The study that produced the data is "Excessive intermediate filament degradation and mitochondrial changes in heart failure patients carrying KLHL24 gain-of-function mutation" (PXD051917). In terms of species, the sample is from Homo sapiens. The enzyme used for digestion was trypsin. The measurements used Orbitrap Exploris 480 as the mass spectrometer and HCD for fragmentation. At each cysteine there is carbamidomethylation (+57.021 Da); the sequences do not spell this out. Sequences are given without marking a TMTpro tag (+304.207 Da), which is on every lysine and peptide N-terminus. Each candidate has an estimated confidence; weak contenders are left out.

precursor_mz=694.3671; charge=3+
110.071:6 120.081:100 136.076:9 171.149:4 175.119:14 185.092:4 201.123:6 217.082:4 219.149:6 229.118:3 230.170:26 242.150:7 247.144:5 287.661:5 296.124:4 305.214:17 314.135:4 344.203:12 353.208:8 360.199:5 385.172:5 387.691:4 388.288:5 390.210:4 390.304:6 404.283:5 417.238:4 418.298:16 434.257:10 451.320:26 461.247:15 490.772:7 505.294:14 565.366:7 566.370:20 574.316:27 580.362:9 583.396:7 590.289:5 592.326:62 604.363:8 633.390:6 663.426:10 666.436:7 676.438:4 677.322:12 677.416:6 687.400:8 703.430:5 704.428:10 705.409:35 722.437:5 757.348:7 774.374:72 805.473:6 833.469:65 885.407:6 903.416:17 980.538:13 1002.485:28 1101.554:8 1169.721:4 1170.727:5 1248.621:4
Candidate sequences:
#1 EASLQFVVEPSEATNR: confident, 99%
Mods: only the fixed ones; Formula: C84[13C]7H146N22[15N]2O31; Mass error: +1.6 ppm; Matched intensity: 71%; Bonds covered: 14 of 15; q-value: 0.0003; Protein match: Centromere protein C (CENPC, Q03188); Location: 94-109; Species: Homo sapiens; Precursor neutral mass: 2080.079 Da
Ions assigned:
immonium F	120.081
y1	175.119
int PS	185.092
int SL	201.123
int SE	217.082
int FV-CO	219.149
int VE	229.118
int LQ	242.150
int FV	247.144
int EPS-H2O	296.124
tag ion	305.214
int EPS	314.135
int PSEA	385.172
y7 2+	387.691
y3	390.210
b1	434.257
y4	461.247
b2	505.294
b3-H2O	574.316
y5	590.289
b3	592.326
y6	677.322
a4	677.416
b4-H2O	687.400
b4	705.409
y7-NH3	757.348
y7	774.374
a5	805.473
b5	833.469
y8-H2O	885.407
y8	903.416
b6	980.538
y9	1002.485
y10	1101.554
y11	1248.621